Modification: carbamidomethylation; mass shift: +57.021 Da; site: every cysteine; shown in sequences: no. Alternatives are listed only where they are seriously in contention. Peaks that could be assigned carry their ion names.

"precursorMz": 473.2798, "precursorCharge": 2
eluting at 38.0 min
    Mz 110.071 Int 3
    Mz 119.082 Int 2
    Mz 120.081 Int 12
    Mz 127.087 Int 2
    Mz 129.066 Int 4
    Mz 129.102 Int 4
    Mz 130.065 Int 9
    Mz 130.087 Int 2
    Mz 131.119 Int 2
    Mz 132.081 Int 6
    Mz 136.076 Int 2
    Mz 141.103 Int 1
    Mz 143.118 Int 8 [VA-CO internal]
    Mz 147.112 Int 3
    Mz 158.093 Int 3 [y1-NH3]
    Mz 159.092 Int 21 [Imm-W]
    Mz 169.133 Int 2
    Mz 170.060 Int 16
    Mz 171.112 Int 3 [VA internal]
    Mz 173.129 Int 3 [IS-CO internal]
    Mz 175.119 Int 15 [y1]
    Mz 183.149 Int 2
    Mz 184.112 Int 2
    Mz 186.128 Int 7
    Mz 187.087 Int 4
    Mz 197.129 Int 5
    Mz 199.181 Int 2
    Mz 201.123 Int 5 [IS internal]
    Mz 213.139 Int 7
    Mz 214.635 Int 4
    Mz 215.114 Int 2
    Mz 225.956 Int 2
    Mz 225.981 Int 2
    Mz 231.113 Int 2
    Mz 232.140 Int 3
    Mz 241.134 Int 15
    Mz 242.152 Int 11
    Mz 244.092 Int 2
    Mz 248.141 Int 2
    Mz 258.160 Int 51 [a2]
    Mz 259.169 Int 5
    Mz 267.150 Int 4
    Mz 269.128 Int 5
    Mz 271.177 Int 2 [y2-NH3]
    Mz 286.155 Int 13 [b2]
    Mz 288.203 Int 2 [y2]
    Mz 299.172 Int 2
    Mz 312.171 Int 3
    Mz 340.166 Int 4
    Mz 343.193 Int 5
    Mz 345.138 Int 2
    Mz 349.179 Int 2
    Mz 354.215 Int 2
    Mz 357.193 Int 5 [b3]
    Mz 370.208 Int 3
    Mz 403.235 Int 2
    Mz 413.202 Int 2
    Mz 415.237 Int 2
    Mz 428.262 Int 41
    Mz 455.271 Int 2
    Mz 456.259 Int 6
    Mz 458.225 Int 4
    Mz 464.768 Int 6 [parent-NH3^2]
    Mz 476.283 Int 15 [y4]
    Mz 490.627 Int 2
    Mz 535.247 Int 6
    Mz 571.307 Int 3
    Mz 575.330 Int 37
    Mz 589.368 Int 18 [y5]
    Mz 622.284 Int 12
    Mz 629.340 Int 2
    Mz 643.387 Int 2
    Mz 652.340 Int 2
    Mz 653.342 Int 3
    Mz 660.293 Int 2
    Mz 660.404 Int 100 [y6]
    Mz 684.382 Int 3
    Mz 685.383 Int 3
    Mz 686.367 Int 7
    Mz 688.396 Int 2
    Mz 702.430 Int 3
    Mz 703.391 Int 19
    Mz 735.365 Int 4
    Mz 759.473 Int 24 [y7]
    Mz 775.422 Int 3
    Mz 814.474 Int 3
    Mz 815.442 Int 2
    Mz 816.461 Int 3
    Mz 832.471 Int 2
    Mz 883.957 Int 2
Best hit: WVAISTLR
Chance of being right: 99%
Other possibilities: none found
Modifications: none
Calculated mass: 944.5444 Da
Mass error: +0.7 ppm

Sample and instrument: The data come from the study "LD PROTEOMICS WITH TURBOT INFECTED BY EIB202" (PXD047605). Sample origin: Scophthalmus maximus. Experimental condition: material: liver lipid droplets; time: 48 hours post-injection; treatment: PBS injection (control). The digesting enzyme was trypsin. Peptides were fragmented with HCD and the spectra were recorded on Q Exactive HF.